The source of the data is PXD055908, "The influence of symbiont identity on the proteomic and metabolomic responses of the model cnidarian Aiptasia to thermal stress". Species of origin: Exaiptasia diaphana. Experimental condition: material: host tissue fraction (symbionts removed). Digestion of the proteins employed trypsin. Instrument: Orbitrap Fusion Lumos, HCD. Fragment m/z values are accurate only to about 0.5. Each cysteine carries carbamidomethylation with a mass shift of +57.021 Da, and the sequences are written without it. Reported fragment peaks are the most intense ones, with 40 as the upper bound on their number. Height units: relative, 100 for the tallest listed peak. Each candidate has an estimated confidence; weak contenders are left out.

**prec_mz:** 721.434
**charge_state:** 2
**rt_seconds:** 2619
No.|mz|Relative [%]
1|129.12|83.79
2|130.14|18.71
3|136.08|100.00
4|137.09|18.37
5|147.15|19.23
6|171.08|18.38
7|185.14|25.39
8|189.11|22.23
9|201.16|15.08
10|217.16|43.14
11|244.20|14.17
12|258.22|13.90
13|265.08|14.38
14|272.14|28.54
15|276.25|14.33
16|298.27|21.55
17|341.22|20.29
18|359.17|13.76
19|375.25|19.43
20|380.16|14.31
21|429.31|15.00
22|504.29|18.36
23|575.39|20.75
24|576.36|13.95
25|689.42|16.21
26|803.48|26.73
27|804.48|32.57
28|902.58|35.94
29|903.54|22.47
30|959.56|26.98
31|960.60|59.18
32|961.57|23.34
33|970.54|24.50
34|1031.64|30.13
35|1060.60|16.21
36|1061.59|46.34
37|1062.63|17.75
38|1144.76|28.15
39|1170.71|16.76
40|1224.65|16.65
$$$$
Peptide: LAILEGQLESIKK
How sure: probable, 90%
Share of listed intensity explained: 28%
Backbone bonds with an ion: 6 of 12
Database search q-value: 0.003
From protein: Uncharacterized protein (A0A913WWE5)
Position in protein: 1087-1099
Residues whose order the peaks leave open: L1-A2, G6-Q7, L8-K12
Peak identities:
129.12: y1-H2O
147.15: y1
185.14: b2
258.22: y2-NH3
298.27: b3
359.17: y6++
902.58: y8
903.54: y8 M+1
1031.64: y9
1144.76: y10